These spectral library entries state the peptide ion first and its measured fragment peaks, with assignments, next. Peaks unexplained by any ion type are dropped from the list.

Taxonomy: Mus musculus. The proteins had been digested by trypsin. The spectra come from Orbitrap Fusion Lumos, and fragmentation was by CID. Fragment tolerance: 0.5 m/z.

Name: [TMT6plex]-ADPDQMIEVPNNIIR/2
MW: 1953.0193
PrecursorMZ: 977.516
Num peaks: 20
416.21 46 b2
628.29 29 b4
726.47 24 y6
825.48 23 y7
887.46 13 b6
936.60 13 y8-H2O
954.48 9 y8
1000.38 6 b7
1067.56 9 y9
1068.59 6 y9 iso1
1129.46 24 b8
1130.49 7 b8 iso1
1198.61 8 y10
1228.59 31 b9
1229.63 7 b9 iso1
1309.67 11 y11-NH3
1326.71 36 y11
1327.68 13 y11 iso1
1538.74 100 y13
1539.75 25 y13 iso1
Reliability: 0.99

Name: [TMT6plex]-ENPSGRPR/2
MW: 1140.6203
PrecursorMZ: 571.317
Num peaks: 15
272.12 4 y2
331.10 5 a1
359.15 14 b1
392.19 8 y7^2
435.69 9 b6^2
473.20 10 b2
484.18 5 b7^2
554.25 7 y5-H2O
562.56 100 p-H2O^2
657.32 2 b4
669.28 9 y6
670.33 1 y6 iso1
783.32 14 y7
784.22 2 y7 iso1
870.33 6 b6
Reliability: 0.95

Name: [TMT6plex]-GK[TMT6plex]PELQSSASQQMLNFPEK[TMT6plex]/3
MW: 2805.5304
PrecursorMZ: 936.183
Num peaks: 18
376.22 17 y1
602.36 90 y3
679.12 17 b9^2
749.52 32 y4
777.39 14 b11-H2O^2
786.54 26 b11^2
850.60 52 b12^2
863.47 49 y5
864.44 19 y5 iso1
916.16 68 b13^2
972.38 43 b14^2
976.51 30 y6
1029.60 100 b15^2
1102.99 65 b16^2
1107.58 23 y7
1142.73 11 b17-H2O^2
1216.09 20 b18^2
1356.71 15 b9
Reliability: 0.99

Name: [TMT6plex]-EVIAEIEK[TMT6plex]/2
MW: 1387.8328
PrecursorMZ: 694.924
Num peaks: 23
331.20 22 a1
359.16 72 b1
376.14 76 y1
430.17 16 a2
458.17 74 b2
505.30 49 y2
571.35 83 b3
572.34 18 b3 iso1
618.35 56 y3
642.36 58 b4
643.28 19 b4 iso1
685.98 56 p-H2O^2
747.41 58 y4
771.41 77 b5
772.43 20 b5 iso1
818.40 100 y5
819.39 23 y5 iso1
884.42 46 b6
931.51 96 y6
932.39 21 y6 iso1
1013.52 66 b7
1030.59 52 y7
1031.59 32 y7 iso1
Reliability: 0.99

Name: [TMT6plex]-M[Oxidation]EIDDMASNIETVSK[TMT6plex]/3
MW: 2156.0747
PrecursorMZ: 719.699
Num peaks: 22
376.19 11 y1
463.27 53 y2
464.24 13 y2 iso1
526.39 4 b7^2
562.31 4 y3
563.29 1 y3 iso1
601.33 9 b3-H2O
617.85 4 b9-H2O^2
626.92 2 b9^2
663.38 5 y4
664.37 2 y4 iso1
683.51 21 b10^2
748.01 6 b11^2
789.59 12 b12-H2O^2
792.42 7 y5
793.40 3 y5 iso1
798.55 11 b12^2
839.16 100 b13-H2O^2
848.08 13 b13^2
891.72 23 b14^2
1051.36 3 b7
1052.35 2 b7 iso1
Reliability: 0.90